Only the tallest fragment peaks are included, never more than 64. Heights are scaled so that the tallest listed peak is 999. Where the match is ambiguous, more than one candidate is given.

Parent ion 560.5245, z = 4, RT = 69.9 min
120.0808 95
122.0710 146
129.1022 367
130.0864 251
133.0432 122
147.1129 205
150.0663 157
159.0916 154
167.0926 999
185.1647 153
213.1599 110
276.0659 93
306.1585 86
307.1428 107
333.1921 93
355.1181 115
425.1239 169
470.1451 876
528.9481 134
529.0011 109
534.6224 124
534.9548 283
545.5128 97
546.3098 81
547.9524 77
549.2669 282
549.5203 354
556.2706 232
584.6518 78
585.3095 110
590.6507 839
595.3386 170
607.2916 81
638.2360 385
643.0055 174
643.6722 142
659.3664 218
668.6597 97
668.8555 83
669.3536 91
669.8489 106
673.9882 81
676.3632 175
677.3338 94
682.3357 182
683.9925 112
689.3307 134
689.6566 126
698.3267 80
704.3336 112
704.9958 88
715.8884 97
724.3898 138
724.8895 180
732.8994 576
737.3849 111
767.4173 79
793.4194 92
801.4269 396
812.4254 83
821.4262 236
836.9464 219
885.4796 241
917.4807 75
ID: [+57.0215]-HC[+57.0215]DPAHFGQRWRTLLC[+57.0215]K [60%]; H[+57.0215]C[+57.0215]DPAHFGQRWRTLLC[+57.0215]K [25%]
The doubt is over which residue is modified.
Taxon: Trichoplusia ni; Neutral mass: 2238.069 Da
Marked peaks, taking the likeliest candidate: y1 147.1129 | y2 307.1428 | y10^2+ 659.3664 | y11^2+ 732.8994 | y12^2+ 801.4269 | y12^3+ 534.6224 | y13^2+ 836.9464 | y14^2+ 885.4796 | y14^3+ 590.6507 | y16^3+ 682.3357 | b2 355.1181 | b3 470.1451 | b5 638.2360 | b14^3+ 607.2916 | b16^3+ 698.3267 | y1-18 129.1022 | y1-17 130.0864 | y11-17^2+ 724.3898 | a1 167.0926 | p-17^4+ 556.2706 | internal-C[+57.0215]D 276.0659 | internal-PAH 306.1585 | Imm-F 120.0808 | Imm-C(cam) 133.0432 | Imm-W 159.0916 | y11-17^2+ M+1 724.8895

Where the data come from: Sample source (organism): Trichoplusia ni. Conditions of this sample: strain: High Five cells; material: purified recombinant human UBR4/KCMF1/CALM1 complex with copurified insect proteins; extract: HisTrap affinity and size-exclusion purification. Protein digestion was performed with trypsin. Instrument: Orbitrap Exploris 480 (fragmentation by HCD).